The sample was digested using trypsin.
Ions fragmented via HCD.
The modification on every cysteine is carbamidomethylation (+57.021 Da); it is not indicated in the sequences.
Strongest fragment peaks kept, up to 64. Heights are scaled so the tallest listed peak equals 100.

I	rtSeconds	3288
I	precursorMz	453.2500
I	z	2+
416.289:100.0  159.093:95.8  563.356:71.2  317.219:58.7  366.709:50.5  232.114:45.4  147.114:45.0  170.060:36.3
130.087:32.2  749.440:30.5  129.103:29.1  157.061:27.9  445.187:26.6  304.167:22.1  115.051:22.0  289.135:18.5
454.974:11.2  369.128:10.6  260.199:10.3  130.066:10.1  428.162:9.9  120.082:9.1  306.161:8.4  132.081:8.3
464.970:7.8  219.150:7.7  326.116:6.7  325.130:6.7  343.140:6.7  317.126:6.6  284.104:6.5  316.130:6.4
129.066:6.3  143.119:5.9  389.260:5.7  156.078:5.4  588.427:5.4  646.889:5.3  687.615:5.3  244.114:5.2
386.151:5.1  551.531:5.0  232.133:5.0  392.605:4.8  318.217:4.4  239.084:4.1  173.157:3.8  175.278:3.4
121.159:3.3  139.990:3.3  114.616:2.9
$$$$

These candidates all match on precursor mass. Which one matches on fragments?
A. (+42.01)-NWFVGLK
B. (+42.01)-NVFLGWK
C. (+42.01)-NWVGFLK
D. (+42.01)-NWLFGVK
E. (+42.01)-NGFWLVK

Chosen: A ((+42.01)-NWFVGLK). b and y ions with a match: 8 for A, 3 for B, 6 for C, 5 for D and 3 for E.

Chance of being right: 99%
What each peak is: imm(F) = 120.08; a1 = 129.07; y1-H2O = 129.10; y1-NH3 = 130.09; y1 = 147.11; b1 = 157.06; imm(W) = 159.09; y2 = 260.20; internal FVG = 304.17; y3 = 317.22; b2-H2O = 325.13; b2-NH3 = 326.12; b2 = 343.14; y6-NH3++ = 366.71; y4 = 416.29; y5 = 563.36; y6 = 749.44